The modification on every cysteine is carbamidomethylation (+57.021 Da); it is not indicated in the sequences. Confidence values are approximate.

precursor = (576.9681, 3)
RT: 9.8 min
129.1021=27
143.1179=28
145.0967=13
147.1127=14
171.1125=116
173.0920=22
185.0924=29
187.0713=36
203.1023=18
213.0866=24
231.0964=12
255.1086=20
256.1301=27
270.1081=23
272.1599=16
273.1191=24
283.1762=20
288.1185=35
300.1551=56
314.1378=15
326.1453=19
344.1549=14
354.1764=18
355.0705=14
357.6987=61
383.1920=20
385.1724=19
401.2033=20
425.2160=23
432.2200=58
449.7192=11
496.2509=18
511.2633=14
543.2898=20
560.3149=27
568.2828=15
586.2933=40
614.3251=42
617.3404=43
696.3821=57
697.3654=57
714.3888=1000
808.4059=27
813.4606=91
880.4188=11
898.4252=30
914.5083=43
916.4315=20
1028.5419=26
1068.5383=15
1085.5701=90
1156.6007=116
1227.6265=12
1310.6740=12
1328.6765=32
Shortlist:
#1 LGETTAAGNTVPGKGNGGK | near certain
Mods: none
Calculated monoisotopic mass: 1727.8802 Da
Precursor error: +1.3 ppm
Matched intensity: 88%
Bonds covered: 15 of 18
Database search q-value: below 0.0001
Source protein: phosphatidylinositol-3,4,5-trisphosphate 3-phosphatase (SMACR_00773, A0A8S9A2H1)
Neutral mass: 1727.882 Da
Order taken from the database: G15-G18
Assignments:
129.1021=27 y1-H2O
143.1179=28 a2
145.0967=13 int(TA-CO)
147.1127=14 y1
171.1125=116 b2
173.0920=22 int(TA)
185.0924=29 int(TT-H2O)
187.0713=36 int(GE)
203.1023=18 int(TT)
213.0866=24 int(ET-H2O)
231.0964=12 int(ET)
255.1086=20 int(GNT-H2O)
256.1301=27 unknown
270.1081=23 int(GET-H2O)
272.1599=16 a3
273.1191=24 int(GNT)
283.1762=20 int(PGK)
288.1185=35 int(GET)
300.1551=56 b3
314.1378=15 unknown
326.1453=19 unknown
344.1549=14 int(AGNT)
354.1764=18 unknown
355.0705=14 unknown
357.6987=61 y8++
383.1920=20 b4-H2O
385.1724=19 unknown
401.2033=20 b4
425.2160=23 unknown
432.2200=58 y5
449.7192=11 unknown
496.2509=18 unknown
511.2633=14 int(PGKGNG)
543.2898=20 y12++
560.3149=27 y6
568.2828=15 unknown
586.2933=40 unknown
614.3251=42 y14++
617.3404=43 y7
696.3821=57 unknown
697.3654=57 y8-NH3
714.3888=1000 y8
808.4059=27 y18++
813.4606=91 y9
880.4188=11 unknown
898.4252=30 b10-H2O
914.5083=43 y10
916.4315=20 b10
1028.5419=26 y11
1068.5383=15 y12-NH3
1085.5701=90 y12
1156.6007=116 y13
1227.6265=12 unknown
1310.6740=12 y15-H2O
1328.6765=32 unknown

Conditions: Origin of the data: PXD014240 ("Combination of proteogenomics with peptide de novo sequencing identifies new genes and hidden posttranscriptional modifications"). Species sampled: Sordaria macrospora. Sample conditions: strain: R19027 (wild type); genotype: wild type; genome: PRJNA391581; material: mycelium; time: 7 days; medium: BMM liquid medium; method: trypsin digestion, pH 8. Cleavage enzyme: trypsin.